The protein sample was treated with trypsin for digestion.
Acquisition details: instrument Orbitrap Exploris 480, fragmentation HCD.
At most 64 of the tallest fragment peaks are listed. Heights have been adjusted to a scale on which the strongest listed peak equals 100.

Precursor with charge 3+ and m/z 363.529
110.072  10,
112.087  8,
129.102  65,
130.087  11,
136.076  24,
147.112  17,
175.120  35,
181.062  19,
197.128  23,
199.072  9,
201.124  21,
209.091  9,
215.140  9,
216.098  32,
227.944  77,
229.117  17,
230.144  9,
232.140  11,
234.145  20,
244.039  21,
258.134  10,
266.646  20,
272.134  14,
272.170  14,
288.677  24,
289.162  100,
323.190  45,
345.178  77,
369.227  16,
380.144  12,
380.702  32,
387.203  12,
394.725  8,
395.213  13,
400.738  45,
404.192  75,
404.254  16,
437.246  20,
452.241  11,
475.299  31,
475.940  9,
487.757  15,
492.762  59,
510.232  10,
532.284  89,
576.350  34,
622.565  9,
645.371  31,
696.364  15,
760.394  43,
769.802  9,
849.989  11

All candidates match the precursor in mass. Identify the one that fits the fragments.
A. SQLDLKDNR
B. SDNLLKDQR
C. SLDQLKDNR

Answer: A (SQLDLKDNR). The b and y ion matches total 11 for A, 1 for B and 8 for C.

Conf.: secure, 99%
Annotated peaks: 112.087 -> immonium R-NH3; 175.120 -> y1; 199.072 -> b2-NH3; 201.124 -> internal LD-CO; 216.098 -> b2; 229.117 -> internal LD; 258.134 -> y4-NH3²⁺; 266.646 -> y4²⁺; 272.134 -> y2-NH3; 289.162 -> y2; 323.190 -> y5²⁺; 380.702 -> y6²⁺; 404.192 -> y3; 437.246 -> y7²⁺; 492.762 -> y8-NH3²⁺; 532.284 -> y4; 645.371 -> y5; 760.394 -> y6